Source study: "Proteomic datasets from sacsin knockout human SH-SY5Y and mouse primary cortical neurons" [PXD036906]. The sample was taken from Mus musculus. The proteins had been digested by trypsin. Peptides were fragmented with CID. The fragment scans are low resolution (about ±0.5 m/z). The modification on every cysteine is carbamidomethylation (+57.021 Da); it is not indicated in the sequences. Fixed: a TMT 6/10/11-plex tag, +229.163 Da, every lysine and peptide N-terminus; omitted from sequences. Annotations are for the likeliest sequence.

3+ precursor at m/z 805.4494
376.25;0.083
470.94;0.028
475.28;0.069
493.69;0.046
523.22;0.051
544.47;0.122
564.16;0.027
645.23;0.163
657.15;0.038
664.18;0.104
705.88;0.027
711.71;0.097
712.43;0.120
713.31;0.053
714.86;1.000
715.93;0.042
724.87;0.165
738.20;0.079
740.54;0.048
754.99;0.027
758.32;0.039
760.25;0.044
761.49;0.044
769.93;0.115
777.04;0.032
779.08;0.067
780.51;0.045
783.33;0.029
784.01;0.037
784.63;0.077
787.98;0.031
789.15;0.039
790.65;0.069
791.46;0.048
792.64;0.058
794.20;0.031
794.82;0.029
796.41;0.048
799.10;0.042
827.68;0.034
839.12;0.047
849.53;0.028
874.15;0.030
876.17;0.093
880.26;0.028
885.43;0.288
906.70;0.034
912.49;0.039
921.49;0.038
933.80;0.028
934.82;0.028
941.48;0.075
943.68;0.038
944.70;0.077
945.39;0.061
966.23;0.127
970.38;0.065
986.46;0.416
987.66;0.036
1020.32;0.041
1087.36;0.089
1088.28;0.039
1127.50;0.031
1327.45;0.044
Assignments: 376.25 is y1 | 475.28 is y2 | 645.23 is y4 | 760.25 is y5 | 986.46 is y7 | 1327.45 is y10 | 664.18 is y10++ | 1087.36 is b7 | 544.47 is b7++ | 714.86 is b10++ | 885.43 is b13++ | 970.38 is b15++ | 987.66 is y7 iso1 | 1088.28 is b7 iso1
Top candidate: RLVDNIFPEDPEDGLVK
Reliability: 99%
Formula: C103[13C]8H178N24[15N]2O33 | Theoretical neutral mass: 2413.3259 Da | Precursor error: +0.2 ppm | Share of listed intensity explained: 50% | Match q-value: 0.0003 | Source protein: Protein EFR3 homolog B (Efr3b, Q6ZQ18) | Location: 17-33 | Species: Mus musculus | Neutral mass: 2413.326 Da | Order not shown by the fragments: R1-F7, P8-D10, P11-E12, G14-L15